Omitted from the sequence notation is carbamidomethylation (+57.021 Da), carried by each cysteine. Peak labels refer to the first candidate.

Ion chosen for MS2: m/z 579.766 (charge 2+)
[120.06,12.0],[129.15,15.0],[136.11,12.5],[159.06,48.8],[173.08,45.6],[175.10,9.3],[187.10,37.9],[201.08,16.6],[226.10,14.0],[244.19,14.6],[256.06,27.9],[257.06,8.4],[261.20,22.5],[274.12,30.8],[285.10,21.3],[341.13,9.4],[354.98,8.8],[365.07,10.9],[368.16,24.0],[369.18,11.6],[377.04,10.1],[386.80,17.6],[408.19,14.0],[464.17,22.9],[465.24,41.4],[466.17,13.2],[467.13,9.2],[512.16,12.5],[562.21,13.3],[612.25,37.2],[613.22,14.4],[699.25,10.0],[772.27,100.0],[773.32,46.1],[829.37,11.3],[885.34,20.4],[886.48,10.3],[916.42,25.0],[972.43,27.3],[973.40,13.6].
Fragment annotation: y3 +GGK at 261.20, y4 +F at 408.19, y5 +G at 465.24, y6 +F at 612.25, y7 +C at 772.27, y7++ at 386.80, y8 +I at 885.34, y9 +S at 972.43, b2 +DA at 187.10, b3 +S at 274.12, y1-H2O at 129.15, y3-NH3 at 244.19, b3-H2O at 256.06, a2 at 159.06, Imm-F at 120.06, y5 iso1 at 466.17, y6 iso1 at 613.22, y7 iso1 at 773.32, y8 iso1 at 886.48, y9 iso1 at 973.40
Matches:
1. DASICFGFGGK (near certain)
Modified residues: only the fixed ones; Share of listed intensity explained: 65%; Backbone bonds with an ion: 7 of 10; Residues whose order the peaks leave open: D1-A2, G9-K11

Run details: Sample species: Plasmodium berghei anka. Experimental condition: strain: ANKA. Expect fragment mass errors of up to 0.5 m/z.